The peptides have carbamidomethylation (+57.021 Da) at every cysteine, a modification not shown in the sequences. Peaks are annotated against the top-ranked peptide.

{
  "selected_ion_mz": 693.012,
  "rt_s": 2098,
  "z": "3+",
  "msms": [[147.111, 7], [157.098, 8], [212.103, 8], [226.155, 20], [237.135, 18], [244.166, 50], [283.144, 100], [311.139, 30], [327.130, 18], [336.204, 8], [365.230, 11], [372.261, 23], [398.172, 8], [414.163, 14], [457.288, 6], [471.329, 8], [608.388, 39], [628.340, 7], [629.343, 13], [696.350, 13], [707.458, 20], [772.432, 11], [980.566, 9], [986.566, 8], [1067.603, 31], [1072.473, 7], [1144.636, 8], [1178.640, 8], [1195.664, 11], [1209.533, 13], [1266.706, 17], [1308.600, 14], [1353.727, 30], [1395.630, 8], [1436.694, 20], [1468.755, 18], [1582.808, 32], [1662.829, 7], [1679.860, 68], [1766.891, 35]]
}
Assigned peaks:
* 147.111 = y1 +K
* 244.166 = y2 +P
* 372.261 = y3 +K
* 471.329 = y4 +V
* 608.388 = y5 +H
* 707.458 = y6 +V
* 980.566 = y8 +CI
* 1067.603 = y9 +S
* 1195.664 = y10 +Q
* 1266.706 = y11 +A
* 1353.727 = y12 +S
* 1468.755 = y13 +D
* 1582.808 = y14 +N
* 1679.860 = y15 +P
* 1766.891 = y16 +S
* 311.139 = b2 +FY
* 398.172 = b3 +S
* 226.155 = y2-H2O
* 1178.640 = y10-NH3
* 1662.829 = y15-NH3
* 283.144 = a2
* 212.103 = int. PN
* 237.135 = int. VH
* 327.130 = int. PND
* 336.204 = int. VHV
* 365.230 = int. HVK
* 414.163 = int. SPND
Plausible peptides:
1. FYSPNDSAQSCIVHVKPK 0.99
Formula: C92H141N25O28S | Share of listed intensity explained: 83% | Source protein: FG-GAP repeat protein (FUT82_11210, A0A0B7GQC8) | Location: 78-95 | Precursor neutral mass: 2076.014 Da | Order not fixed by the main ion series: F1-Y2, C11-I12
Apparently also in the isolation window: EISATLSEVPGRK (2+, m/z 693.88): y4 457.288, y7 772.432, y9 986.566, y11 1144.636

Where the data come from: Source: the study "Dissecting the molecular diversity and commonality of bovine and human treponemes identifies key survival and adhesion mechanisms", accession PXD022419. Cell pellets lysed in SDS/DTT with heating and sonication, FASP digestion with trypsin, desalted; nanoLC on a 50 cm C18 column with a 90 min gradient; Q Exactive data-dependent top-10 HCD. Recorded for this sample: organism: Treponema phagedenis; material: cell pellet. The protein sample was treated with trypsin for digestion. Measured on Q Exactive.